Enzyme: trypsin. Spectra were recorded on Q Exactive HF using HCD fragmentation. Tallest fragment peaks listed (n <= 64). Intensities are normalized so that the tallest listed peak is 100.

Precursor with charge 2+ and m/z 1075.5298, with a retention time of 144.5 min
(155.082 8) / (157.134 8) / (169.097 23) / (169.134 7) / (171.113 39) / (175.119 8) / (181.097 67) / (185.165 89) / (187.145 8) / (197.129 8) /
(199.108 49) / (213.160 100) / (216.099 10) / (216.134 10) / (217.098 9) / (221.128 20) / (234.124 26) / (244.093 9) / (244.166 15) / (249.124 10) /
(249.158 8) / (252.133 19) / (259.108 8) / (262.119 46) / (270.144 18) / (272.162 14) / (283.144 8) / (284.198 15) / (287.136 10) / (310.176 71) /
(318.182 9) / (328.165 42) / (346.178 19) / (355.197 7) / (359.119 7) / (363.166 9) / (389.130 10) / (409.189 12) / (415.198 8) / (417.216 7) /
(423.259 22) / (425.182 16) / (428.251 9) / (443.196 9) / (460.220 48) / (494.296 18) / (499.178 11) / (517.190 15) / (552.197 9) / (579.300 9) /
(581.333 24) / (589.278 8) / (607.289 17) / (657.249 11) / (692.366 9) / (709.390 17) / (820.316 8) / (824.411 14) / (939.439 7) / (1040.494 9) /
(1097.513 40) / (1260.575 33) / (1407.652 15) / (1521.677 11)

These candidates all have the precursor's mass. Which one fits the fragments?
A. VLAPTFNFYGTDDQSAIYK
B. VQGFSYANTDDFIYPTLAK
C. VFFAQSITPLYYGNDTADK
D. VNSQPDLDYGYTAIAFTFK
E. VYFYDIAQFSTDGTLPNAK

A

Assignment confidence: 0.99
Annotated peaks: a2 (185.165), b2 (213.160), APT-18 internal (252.133), APT internal (270.144), SAI internal (272.162), b3 (284.198), QSA internal (287.136), y2 (310.176), PTF-18 internal (328.165), PTF internal (346.178), DDQ internal (359.119), TFN internal (363.166), GTDD internal (389.130), FNF internal (409.189), APTF internal (417.216), y3 (423.259), NFY internal (425.182), PTFN internal (460.220), y4 (494.296), y5 (581.333), PTFNF internal (607.289), y6-17 (692.366), y6 (709.390), y7 (824.411), y8 (939.439), y9 (1040.494), y10 (1097.513), y11 (1260.575), y12 (1407.652), y13 (1521.677)